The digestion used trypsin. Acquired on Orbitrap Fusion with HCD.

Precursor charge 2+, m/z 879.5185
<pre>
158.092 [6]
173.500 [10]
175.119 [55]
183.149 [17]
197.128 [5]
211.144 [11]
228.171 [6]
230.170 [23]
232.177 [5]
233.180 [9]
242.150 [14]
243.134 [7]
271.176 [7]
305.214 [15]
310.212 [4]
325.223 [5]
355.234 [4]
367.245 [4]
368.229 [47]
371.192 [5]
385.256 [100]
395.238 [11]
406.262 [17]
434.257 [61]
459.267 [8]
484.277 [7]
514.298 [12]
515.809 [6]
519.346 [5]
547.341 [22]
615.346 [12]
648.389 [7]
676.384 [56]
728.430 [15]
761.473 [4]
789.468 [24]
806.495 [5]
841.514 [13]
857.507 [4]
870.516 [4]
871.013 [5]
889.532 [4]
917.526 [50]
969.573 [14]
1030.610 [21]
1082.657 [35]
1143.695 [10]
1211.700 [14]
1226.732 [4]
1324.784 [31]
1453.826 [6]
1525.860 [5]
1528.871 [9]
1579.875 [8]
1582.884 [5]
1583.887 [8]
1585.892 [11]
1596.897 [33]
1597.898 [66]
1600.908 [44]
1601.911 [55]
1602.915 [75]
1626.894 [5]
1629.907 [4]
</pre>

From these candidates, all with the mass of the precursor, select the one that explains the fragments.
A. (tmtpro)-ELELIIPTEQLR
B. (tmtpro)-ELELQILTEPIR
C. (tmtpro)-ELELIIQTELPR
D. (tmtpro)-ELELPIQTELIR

B
Ion matches (b and y): 9 for A, 17 for B, 13 for C and 9 for D.

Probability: 99%
What each peak is: y1-NH3 158.092; y1 175.119; int(PI-CO) 183.149; int(PI) 211.144; int(LQ) 242.150; int(LE) 243.134; y2-NH3 271.176; cleaved tag 305.214; int(LQI) 355.234; y3-H2O 367.245; y3-NH3 368.229; int(ELQ) 371.192; y3 385.256; a1 406.262; b1 434.257; int(LELQ) 484.277; y4 514.298; a2 519.346; b2 547.341; y5 615.346; a3 648.389; b3 676.384; y6 728.430; a4 761.473; b4 789.468; y7 841.514; parent-H2O 2+ 870.516; parent-NH3 2+ 871.013; a5 889.532; b5 917.526; y8 969.573; b6 1030.610; y9 1082.657; b7 1143.695; y10 1211.700; b8-H2O 1226.732; y11 1324.784